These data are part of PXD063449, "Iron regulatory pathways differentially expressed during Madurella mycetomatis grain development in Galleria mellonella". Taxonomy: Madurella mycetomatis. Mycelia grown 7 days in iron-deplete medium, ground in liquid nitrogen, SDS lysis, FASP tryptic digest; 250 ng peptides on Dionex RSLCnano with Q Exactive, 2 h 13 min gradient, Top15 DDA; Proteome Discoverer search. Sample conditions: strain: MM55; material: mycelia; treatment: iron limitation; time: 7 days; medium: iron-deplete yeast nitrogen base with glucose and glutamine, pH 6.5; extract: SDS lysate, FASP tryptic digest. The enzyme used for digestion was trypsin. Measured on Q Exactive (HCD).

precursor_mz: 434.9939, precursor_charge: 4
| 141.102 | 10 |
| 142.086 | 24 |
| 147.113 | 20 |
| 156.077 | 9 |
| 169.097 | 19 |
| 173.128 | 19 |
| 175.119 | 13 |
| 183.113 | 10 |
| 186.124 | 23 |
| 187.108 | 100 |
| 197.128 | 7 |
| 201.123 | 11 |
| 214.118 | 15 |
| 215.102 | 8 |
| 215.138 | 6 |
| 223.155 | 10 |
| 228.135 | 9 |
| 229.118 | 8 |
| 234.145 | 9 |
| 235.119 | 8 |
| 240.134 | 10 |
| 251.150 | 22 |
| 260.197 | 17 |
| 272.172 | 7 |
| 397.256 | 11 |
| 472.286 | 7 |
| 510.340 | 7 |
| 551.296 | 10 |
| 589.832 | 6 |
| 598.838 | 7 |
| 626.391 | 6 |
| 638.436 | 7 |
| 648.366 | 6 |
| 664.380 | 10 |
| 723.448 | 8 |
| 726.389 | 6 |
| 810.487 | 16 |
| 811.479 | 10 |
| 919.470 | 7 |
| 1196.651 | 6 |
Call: DVINVEEKGDKLHIK (confidence 99%)
Calculated monoisotopic mass: 1735.9468 Da
Precursor error: -0.2 ppm
Share of listed intensity explained: 61%
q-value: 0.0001
Source protein: L-ornithine N(5)-monooxygenase [NAD(P)H] (MMYC01_200892, A0A175WGD7)
Location: 368-382
Neutral mass: 1735.946 Da
Order not shown by the fragments: I3-N4, E6-K8, G9-D10
Labelled peaks:
147.113  y1
186.124  internal KG
187.108  a2
201.123  internal VE-CO
214.118  internal NV
215.102  b2
223.155  internal LH-CO
228.135  internal IN
229.118  internal VE
251.150  internal LH
260.197  y2
397.256  y3
510.340  y4
589.832  y10-H2O^2
598.838  y10^2
638.436  y5
648.366  y11^2
810.487  y7
811.479  y14^2
1196.651  y10